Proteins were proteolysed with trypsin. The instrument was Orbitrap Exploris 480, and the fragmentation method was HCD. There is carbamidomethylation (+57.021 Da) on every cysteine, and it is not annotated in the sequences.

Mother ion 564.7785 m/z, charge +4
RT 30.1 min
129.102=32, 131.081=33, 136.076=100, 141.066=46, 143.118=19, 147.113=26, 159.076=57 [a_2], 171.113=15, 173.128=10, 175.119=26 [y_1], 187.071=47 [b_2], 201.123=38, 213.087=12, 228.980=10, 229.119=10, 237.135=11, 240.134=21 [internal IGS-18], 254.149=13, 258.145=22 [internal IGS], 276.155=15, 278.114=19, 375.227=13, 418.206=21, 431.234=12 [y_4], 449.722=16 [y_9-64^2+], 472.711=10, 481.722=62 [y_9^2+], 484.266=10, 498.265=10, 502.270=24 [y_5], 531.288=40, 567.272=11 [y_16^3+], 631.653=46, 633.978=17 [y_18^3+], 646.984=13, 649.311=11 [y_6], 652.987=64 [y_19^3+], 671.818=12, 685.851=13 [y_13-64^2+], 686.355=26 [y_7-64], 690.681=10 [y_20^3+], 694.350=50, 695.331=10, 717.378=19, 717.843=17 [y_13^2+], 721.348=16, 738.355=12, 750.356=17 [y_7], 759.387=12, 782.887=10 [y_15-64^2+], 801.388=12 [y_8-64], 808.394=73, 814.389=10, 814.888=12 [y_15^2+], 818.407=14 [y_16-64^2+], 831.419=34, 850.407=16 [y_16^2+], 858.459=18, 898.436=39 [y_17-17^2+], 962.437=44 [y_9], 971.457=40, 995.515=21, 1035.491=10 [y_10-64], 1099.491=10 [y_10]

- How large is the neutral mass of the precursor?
  A neutral mass of 2255.085 Da follows from (m/z − 1.00728) × 4.

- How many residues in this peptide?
  Residue count: 22.

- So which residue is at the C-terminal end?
  Arginine (R)

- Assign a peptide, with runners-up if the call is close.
  ADIGSLAGHHVVHPDTM[Oxidation]AAANR, confident, 99%